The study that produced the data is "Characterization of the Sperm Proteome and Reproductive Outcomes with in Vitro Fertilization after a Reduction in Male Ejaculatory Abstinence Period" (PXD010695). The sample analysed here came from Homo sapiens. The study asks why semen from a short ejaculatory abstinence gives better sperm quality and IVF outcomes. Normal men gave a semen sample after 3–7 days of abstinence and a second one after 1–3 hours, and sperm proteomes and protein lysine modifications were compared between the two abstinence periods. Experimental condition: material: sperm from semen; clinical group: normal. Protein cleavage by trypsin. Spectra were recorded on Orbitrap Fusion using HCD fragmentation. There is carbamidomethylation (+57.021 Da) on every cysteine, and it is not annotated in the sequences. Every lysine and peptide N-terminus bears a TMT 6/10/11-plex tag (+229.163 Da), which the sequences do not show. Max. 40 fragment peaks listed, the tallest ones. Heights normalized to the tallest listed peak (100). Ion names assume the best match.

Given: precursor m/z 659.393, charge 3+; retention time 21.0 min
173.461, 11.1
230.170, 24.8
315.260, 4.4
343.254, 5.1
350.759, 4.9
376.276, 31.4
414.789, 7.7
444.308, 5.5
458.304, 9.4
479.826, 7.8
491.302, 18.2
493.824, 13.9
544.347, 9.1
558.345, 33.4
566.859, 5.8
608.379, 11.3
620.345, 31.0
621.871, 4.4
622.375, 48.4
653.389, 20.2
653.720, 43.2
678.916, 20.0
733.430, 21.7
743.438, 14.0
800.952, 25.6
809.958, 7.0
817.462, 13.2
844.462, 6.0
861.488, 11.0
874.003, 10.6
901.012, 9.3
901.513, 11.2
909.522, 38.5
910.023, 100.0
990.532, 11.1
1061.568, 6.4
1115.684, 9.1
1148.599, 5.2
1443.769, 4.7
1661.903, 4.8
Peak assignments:
m/z 622.375: b7++
m/z 653.720: p-NH3+++
m/z 558.345: b6++
m/z 376.276: y1
m/z 620.345: y3
m/z 800.952: b10++
m/z 230.170: tag ion
m/z 733.430: y4
m/z 653.389: p-H2O+++
m/z 678.916: b8++
m/z 491.302: y2
m/z 743.438: b9++
m/z 493.824: b5++
m/z 817.462: y10++
m/z 990.532: y6
m/z 861.488: y5
m/z 458.304: b4++
m/z 1115.684: b6
m/z 414.789: b3++
m/z 1061.568: y7
m/z 844.462: y5-NH3
m/z 1148.599: y8
m/z 343.254: b1
m/z 350.759: b2++
m/z 315.260: a1
Candidate peptides:
* IKQSAEQLEDK (0.99)
Elemental formula: C78[13C]12H153N18[15N]3O27
Explained intensity: 65%
Bonds covered: 10 of 10
Protein: Phosphoacetylglucosamine mutase (PGM3, O95394)
Position in protein: 387-397
Measured neutral mass: 1975.157 Da